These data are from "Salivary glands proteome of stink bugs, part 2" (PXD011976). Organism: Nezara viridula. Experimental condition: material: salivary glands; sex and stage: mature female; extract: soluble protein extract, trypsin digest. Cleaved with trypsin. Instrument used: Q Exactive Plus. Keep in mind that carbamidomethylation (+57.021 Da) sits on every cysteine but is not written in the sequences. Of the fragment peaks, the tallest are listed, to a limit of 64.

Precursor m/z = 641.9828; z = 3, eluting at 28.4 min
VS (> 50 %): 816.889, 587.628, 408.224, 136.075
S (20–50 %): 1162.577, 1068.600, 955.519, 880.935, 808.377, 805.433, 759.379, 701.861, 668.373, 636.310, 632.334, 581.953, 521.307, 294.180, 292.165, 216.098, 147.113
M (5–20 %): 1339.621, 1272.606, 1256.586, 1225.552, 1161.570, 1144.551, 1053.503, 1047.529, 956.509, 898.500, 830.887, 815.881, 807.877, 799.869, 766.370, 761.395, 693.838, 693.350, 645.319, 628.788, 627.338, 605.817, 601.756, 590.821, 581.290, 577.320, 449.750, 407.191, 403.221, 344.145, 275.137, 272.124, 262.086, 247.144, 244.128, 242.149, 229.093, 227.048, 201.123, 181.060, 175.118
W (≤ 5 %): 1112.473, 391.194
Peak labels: 147.113: y1 +K, 294.180: y2 +F, 408.224: y3 +N, 521.307: y4 +I, 668.373: y5 +F, 805.433: y6 +H, 403.221: y6^2+, 1047.529: y8 +NQ, 1161.570: y9 +N, 581.290: y9^2+, 645.319: y10^2+ +Q, 701.861: y11^2+ +L, 759.379: y12^2+ +D, 816.889: y13^2+ +D, 880.935: y14^2+ +K, 587.628: y14^3+, 292.165: b2 +YK, 407.191: b3 +D, 628.788: b10^2+, 815.881: b13^2+ +FIN, 391.194: y3-17, 1144.551: y9-17, 1272.606: y10-17, 693.350: y11-17^2+, 807.877: y13-18^2+, 808.377: y13-17^2+, 275.137: b2-17, 636.310: precursor-17^3+, 229.093: internal NN, 242.149: internal LQ, 244.128: internal KD, 344.145: internal DDL, 136.075: imm Y, 1162.577: y9 isotope
Proposed sequence: YKDDLQNNQHFINFK (high)
PTMs: none | Elemental formula: C87H126N24O26 | Calculated monoisotopic mass: 1922.9275 Da | Precursor error: -0.5 ppm | Cleavages seen: 13 of 14 | Source protein: SRP54-type proteins GTP-binding domain-containing protein (NEZAVI_LOCUS11677, A0A9P0HJP5) | Position in protein: 94-108 | Protein's organism: Nezara viridula | Neutral mass: 1922.927 Da | Order not shown by the fragments: N8-Q9